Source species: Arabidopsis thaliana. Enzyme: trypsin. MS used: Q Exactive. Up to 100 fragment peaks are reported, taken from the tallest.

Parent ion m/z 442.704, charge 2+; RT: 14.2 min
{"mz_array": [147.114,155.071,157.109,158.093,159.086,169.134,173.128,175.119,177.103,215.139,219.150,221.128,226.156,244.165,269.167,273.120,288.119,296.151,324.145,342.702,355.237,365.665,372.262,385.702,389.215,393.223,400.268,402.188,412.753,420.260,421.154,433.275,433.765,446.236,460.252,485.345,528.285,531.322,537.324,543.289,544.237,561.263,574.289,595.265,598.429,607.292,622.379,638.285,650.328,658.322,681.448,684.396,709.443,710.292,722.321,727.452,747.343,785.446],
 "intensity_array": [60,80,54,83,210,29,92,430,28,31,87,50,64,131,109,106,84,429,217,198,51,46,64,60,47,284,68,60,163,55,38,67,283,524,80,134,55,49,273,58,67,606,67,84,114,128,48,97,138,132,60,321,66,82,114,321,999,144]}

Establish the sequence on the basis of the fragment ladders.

The 2+ precursor ion, m/z 442.704, has neutral mass 883.393 Da.

y series from the C-terminal end, starting value H2O + H+ (19.018):
y1 175.119: +156.101 = R
y3 389.215: +214.096 = a gap that may be D + V (this step gives no order)
y4 446.236: +57.021 = G
y5 561.263: +115.027 = D
y6 747.343: +186.080 = W
Intact peptide (MH+) less the final y ion: 137.06 = H

b series, reading in from the N-terminus, initial value a proton (1.007):
b2 324.145: +323.138 = a gap that may be H + W (this step gives no order)
b 595.265: +271.120 = a gap that may be D + R (this step gives no order)
b 710.292: +115.027 = D
From the final b ion to the full peptide (MH+, water subtracted): 156.10 = R

The complement of y 389.215 lies 99.07 from b 595.265: V

Matched peptide: HWDGVDR. Calculated mass: 883.394 Da.

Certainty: firm, 99%
Annotated peaks: 157.109: y1-H2O+; 158.093: y1-NH3+; 175.119: y1+; 273.120: y2-NH3+; 296.151: a2+; 324.145: b2+; 365.665: y6-NH3++; 389.215: y3+; 446.236: y4+; 544.237: y5-NH3+; 561.263: y5+; 595.265: b5+; 710.292: b6+; 747.343: y6+
Likely also present: VTFHRPK (2+, m/z 442.76): 147.114: y1+; 244.165: y2+; 400.268: y3+; 537.324: y4+; 684.396: y5+; 785.446: y6+